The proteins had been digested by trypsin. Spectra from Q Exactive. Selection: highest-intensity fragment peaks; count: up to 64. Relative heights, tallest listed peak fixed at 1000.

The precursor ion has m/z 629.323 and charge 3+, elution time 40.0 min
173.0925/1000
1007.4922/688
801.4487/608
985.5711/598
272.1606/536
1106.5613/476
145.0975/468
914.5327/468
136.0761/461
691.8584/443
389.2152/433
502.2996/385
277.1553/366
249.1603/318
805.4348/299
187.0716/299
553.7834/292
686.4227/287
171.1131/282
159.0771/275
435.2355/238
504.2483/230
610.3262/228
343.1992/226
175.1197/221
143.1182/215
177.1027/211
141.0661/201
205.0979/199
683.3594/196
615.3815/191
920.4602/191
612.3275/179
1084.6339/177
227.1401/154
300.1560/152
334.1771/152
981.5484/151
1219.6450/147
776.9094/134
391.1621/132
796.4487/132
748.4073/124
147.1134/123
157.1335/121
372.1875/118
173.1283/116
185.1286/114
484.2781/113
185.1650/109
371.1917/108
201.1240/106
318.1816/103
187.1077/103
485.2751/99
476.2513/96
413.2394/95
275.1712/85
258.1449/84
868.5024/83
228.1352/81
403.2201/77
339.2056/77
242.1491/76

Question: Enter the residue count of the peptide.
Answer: 17 amino acid residues.

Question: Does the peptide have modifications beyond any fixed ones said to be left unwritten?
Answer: No, nothing to report.

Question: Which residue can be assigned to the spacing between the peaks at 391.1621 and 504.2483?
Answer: Taking the difference yields 113.0862, in agreement with leucine or isoleucine (L/I), residue mass 113.0841.

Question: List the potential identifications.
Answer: GEFGIYLVSDGANKPYR
Match confidence: very high, 99%

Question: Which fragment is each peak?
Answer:
* 175.1197 = y1
* 435.2355 = y3
* 748.4073 = y6
* 805.4348 = y7
* 403.2201 = y7^2
* 920.4602 = y8
* 1007.4922 = y9
* 1106.5613 = y10
* 553.7834 = y10^2
* 1219.6450 = y11
* 610.3262 = y11^2
* 691.8584 = y12^2
* 776.9094 = y14^2
* 187.0716 = b2
* 391.1621 = b4
* 504.2483 = b5
* 159.0771 = a2
* 476.2513 = a5
* 318.1816 = int(FGI)
* 334.1771 = int(GIY)
* 136.0761 = Y immonium
Likely also present: TAVALDAIINQK [z=2] - y1 147.1134, b2 173.0925, b3 272.1606, y2 275.1712, b4 343.1992, y3 389.2152, y4 502.2996, y5 615.3815, y6 686.4227, y7 801.4487, y8 914.5327, y9 985.5711, y10 1084.6339